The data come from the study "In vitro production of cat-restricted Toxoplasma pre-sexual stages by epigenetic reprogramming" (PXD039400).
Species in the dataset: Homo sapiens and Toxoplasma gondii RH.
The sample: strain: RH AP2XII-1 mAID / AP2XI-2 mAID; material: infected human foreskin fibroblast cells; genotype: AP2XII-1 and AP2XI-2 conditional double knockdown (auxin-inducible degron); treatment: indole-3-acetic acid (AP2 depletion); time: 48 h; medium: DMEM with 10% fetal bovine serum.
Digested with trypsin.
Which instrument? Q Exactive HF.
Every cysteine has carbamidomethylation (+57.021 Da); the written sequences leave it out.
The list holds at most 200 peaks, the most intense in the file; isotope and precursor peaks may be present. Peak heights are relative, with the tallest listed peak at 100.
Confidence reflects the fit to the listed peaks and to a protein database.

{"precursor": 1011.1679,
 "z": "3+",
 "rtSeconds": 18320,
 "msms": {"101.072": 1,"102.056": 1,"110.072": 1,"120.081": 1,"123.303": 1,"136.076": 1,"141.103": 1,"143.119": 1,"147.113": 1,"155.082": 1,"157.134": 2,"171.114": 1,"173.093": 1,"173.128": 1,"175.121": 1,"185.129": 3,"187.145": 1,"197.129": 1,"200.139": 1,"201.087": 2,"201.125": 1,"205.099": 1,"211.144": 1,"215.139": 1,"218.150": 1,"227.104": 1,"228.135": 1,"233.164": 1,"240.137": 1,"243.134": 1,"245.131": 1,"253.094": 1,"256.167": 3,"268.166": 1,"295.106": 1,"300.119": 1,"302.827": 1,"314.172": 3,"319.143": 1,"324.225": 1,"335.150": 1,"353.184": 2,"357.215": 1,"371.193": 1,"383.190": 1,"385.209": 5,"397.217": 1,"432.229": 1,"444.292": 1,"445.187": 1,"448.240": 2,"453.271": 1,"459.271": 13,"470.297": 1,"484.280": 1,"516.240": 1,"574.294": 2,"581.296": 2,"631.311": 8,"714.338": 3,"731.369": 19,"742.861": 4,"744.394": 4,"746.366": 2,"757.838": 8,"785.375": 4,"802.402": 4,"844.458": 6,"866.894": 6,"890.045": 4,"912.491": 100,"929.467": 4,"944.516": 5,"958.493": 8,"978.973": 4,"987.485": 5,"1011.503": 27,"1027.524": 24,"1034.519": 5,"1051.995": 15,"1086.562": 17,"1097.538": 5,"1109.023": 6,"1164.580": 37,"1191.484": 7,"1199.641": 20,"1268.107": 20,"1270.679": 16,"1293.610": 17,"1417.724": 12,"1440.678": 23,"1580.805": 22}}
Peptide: ALAELGFNLEQLYEFEHDPALGN(+0.98)GGLGR (very high)
Formula: C136H203N35O44; Theoretical neutral mass: 3030.4723 Da; Explained intensity: 56%; Cleavages seen: 18 of 27; From protein: Alpha-1,4 glucan phosphorylase (BN1205_094750, A0A125YFU7); Organism: Toxoplasma gondii; Residues whose order the peaks leave open: A1-L2, L5-L9, Q11-L12, G24-G27
Fragment matches:
175.121: y1
459.271: y5
574.294: y6
631.311: y7
744.394: y8
912.491: y10
1027.524: y11
1164.580: y12
1293.610: y13
1440.678: y14
785.375: y15^2+
866.894: y16^2+
987.485: y18^2+
1051.995: y19^2+
185.129: b2
256.167: b3
385.209: b4
1109.023: b19^2+
448.240: y10-NH3^2+
978.973: y18-NH3^2+
157.134: a2
357.215: a4
143.119: LG-CO internal
171.114: LG internal
173.093: AE-CO internal
200.139: NL-CO internal
201.087: AE internal
205.099: GF internal
215.139: EL-CO internal
228.135: NL internal
243.134: EL internal
253.094: HD internal
314.172: LAE internal
319.143: GFN internal
353.184: LEQ-H2O internal
371.193: LEQ internal
484.280: LEQL internal
101.072: imm(Q)
102.056: imm(E)
110.072: imm(H)
120.081: imm(F)
136.076: imm(Y)